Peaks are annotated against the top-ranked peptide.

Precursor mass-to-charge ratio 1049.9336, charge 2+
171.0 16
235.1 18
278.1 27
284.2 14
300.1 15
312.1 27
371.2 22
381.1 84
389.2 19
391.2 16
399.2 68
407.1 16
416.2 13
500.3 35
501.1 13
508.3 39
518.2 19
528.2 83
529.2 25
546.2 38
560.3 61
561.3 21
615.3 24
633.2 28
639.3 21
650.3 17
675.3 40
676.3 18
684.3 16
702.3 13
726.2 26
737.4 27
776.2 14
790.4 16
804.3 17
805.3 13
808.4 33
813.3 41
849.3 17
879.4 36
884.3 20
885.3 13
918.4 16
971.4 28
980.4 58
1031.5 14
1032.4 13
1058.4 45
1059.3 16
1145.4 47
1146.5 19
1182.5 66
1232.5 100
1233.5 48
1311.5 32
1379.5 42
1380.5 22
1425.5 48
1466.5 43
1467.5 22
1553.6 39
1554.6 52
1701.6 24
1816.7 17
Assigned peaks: y2+ = 278.1, a3+ = 284.2, b3+ = 312.1, a4+ = 371.2, b4-H2O+ = 381.1, y3-H2O+ = 389.2, b4+ = 399.2, y3+ = 407.1, y4+ = 508.3, a5+ = 518.2, b5-H2O+ = 528.2, b5+ = 546.2, b6-H2O+ = 615.3, b6+ = 633.2, y5+ = 639.3, b7-H2O+ = 702.3, y6+ = 726.2, y7+ = 813.3, b8-H2O+ = 849.3, y8+ = 884.3, y8+ 13C = 885.3, y9+ = 971.4, y10+ = 1058.4, y10+ 13C = 1059.3, y11+ = 1145.4, y11+ 13C = 1146.5, y12+ = 1232.5, y12+ 13C = 1233.5, y13+ = 1379.5, y13+ 13C = 1380.5, y14+ = 1466.5, y14+ 13C = 1467.5, y15+ = 1553.6
Top hit: (pyro)-QEASFSSFSSSSASSMTEMK, 0.99
Mods: cyclisation to pyroglutamate on the N-terminus; Molecular formula: C86H131N21O36S2; Monoisotopic mass: 2097.8507 Da; Bond coverage: 16 of 19; Measured neutral mass: 2097.853 Da

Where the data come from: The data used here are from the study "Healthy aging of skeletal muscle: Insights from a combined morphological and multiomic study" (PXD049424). The sample under study is from Homo sapiens. Experimental condition: material: skeletal muscle biopsy; clinical group: healthy (no neuromuscular disorder); extract: whole tissue protein lysate, tryptic digest. The sample was digested using trypsin. MS/MS on Orbitrap Fusion Lumos, fragmentation by HCD. Fragment masses are of low resolution, good to about 0.5 m/z.